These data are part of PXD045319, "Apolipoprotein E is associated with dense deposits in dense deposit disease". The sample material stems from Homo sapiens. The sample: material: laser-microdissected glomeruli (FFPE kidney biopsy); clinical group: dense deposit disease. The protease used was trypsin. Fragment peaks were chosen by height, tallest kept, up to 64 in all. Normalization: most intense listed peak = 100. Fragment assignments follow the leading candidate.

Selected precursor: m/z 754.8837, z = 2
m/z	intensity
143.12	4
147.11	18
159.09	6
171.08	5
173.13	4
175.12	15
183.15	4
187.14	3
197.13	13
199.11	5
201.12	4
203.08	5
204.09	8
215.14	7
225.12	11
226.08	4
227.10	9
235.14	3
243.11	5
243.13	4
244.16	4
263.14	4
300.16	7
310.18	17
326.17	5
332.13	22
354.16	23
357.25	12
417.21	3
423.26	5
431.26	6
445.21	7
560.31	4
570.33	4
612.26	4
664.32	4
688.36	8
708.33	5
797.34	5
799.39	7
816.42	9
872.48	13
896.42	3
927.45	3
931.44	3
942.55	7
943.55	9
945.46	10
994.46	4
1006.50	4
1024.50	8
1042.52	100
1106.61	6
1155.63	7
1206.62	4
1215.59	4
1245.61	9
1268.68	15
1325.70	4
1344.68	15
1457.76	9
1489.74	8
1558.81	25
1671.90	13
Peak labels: y1+ (147.11); a2+ (197.13); b2+ (225.12); a3+ (326.17); b3+ (354.16); y4+ (431.26); PEQQE internal (612.26); y6+ (688.36); y7-NH3+ (799.39); y7+ (816.42); y8-H2O+ (927.45); y8+ (945.46); y9-H2O+ (1024.50); y9+ (1042.52)
Sequence: (-17.03)-QLELPEQQEGQVK (confidence 99%)
Modifications: cyclisation to pyroglutamate on the N-terminus
Formula: C65H105N17O24
Explained intensity: 39%
Cleavages seen: 8 of 12
Protein: Involucrin (IVL, P07476)
Organism: Homo sapiens
Stretches of unproven order: Q1-L2, Q8-E9, G10-V12